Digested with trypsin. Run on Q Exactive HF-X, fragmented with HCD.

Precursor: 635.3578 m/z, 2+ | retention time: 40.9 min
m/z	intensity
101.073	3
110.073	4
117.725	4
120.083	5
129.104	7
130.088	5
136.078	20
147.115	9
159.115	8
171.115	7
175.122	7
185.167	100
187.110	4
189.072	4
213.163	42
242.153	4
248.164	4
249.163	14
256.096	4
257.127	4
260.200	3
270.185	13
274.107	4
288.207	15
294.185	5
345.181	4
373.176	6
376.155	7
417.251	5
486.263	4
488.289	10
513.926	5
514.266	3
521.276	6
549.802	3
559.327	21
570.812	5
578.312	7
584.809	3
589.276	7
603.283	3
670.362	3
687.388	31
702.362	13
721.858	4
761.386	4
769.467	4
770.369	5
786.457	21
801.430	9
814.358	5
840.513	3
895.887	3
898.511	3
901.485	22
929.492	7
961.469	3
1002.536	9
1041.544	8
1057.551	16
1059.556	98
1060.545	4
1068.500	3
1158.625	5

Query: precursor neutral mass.
1268.701 Da [(m/z − 1.00728) × 2].

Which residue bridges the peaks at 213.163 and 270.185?
The gap is 57.022, which matches glycine (G), residue mass 57.021.

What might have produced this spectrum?
VLGAQVLNENGR, 99%

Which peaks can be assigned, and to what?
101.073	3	imm. Q
110.073	4	?
117.725	4	?
120.083	5	?
129.104	7	?
130.088	5	?
136.078	20	?
147.115	9	?
159.115	8	?
171.115	7	?
175.122	7	y1
185.167	100	a2
187.110	4	?
189.072	4	?
213.163	42	b2
242.153	4	LGA internal
248.164	4	?
249.163	14	?
256.096	4	?
257.127	4	GAQ internal
260.200	3	?
270.185	13	b3
274.107	4	?
288.207	15	?
294.185	5	?
345.181	4	?
373.176	6	?
376.155	7	?
417.251	5	?
486.263	4	?
488.289	10	?
513.926	5	?
514.266	3	?
521.276	6	?
549.802	3	?
559.327	21	?
570.812	5	?
578.312	7	?
584.809	3	?
589.276	7	y5
603.283	3	?
670.362	3	?
687.388	31	?
702.362	13	y6
721.858	4	?
761.386	4	?
769.467	4	?
770.369	5	?
786.457	21	?
801.430	9	y7
814.358	5	?
840.513	3	?
895.887	3	?
898.511	3	?
901.485	22	?
929.492	7	y8
961.469	3	?
1002.536	9	?
1041.544	8	?
1057.551	16	y10
1059.556	98	?
1060.545	4	?
1068.500	3	?
1158.625	5	?

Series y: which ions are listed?
y1, y5, y6, y7, y8 and y10.

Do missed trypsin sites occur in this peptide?
None.

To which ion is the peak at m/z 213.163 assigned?
The signal at m/z 213.163 corresponds to b2, namely the first 2 residues (VL), charge 1+.

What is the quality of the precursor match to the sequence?
Using the theoretical m/z of 635.3491, one obtains an error of +13.7 ppm.